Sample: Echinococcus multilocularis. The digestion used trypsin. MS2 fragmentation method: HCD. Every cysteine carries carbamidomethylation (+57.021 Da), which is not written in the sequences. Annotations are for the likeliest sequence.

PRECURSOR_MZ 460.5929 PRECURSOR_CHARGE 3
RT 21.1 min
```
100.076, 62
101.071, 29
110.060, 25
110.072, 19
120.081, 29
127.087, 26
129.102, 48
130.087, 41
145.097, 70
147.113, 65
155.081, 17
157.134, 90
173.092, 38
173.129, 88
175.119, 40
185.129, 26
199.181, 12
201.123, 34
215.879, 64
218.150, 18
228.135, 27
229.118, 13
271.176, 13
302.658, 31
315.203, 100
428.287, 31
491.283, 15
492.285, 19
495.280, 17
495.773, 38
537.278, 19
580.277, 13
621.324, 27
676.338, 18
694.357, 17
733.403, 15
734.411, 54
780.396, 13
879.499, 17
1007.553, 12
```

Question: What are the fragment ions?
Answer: 101.071 (imm. Q), 110.072 (imm. H), 129.102 (y_1-H2O), 130.087 (y_1-NH3), 145.097 (a_2), 147.113 (y_1), 155.081 (b_2-H2O), 173.092 (b_2), 201.123 (y_2-NH3), 218.150 (y_2), 315.203 (y_3), 428.287 (y_4), 495.280 (y_9-H2O(2+)), 495.773 (y_9-NH3(2+)), 879.499 (y_8)

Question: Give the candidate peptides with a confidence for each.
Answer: ATSIQNSHILPAK 0.99

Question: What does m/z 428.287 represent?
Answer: The annotation at m/z 428.287 is y_4, which stands for the last 4 residues (LPAK), charge 1+.